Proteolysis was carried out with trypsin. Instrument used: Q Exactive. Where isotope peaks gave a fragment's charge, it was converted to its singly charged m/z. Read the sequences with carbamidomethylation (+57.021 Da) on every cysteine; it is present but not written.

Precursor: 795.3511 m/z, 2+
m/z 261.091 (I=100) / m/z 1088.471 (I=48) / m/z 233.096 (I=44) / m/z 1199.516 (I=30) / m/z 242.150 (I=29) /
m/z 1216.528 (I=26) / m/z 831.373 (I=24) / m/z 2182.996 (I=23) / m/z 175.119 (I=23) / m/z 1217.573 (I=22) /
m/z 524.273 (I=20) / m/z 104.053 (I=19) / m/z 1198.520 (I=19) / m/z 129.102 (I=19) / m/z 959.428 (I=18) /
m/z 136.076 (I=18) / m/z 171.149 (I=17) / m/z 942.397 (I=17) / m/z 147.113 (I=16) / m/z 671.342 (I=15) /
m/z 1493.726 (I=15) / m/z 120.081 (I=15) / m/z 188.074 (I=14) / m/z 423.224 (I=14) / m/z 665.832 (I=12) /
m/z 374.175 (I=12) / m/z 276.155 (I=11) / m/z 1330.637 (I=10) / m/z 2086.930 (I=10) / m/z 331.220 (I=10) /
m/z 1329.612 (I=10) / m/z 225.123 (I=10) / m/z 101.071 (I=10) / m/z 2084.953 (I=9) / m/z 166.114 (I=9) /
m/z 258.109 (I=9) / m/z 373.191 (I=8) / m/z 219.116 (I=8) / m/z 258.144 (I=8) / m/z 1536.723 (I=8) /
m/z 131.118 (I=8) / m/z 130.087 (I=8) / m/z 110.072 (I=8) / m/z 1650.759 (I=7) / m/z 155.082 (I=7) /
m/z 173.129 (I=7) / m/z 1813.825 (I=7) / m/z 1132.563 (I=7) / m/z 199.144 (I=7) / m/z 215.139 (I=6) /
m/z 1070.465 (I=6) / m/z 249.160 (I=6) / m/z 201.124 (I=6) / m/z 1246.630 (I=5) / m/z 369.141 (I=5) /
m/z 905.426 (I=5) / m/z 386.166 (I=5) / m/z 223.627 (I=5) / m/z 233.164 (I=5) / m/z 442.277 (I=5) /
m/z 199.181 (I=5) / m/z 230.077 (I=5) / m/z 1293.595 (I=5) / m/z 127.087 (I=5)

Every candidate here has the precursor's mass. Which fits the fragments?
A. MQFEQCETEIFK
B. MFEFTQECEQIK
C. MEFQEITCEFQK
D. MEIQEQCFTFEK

D

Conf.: near certain
Annotation: 261.091 [b2+], 1088.471 [y8+], 233.096 [a2+], 242.150 [int IQ], 1216.528 [y9+], 831.373 [y6+], 524.273 [y4+], 104.053 [immonium M], 1198.520 [y9-H2O+], 129.102 [y1-H2O+], 959.428 [y7+], 942.397 [y7-NH3+], 147.113 [y1+], 671.342 [y5+], 120.081 [immonium F], 423.224 [y3+], 374.175 [b3+], 276.155 [y2+], 1329.612 [y10+], 101.071 [immonium Q], 258.109 [int QE], 258.144 [y2-H2O+], 130.087 [y1-NH3+], 1070.465 [y8-H2O+], 386.166 [int QEQ]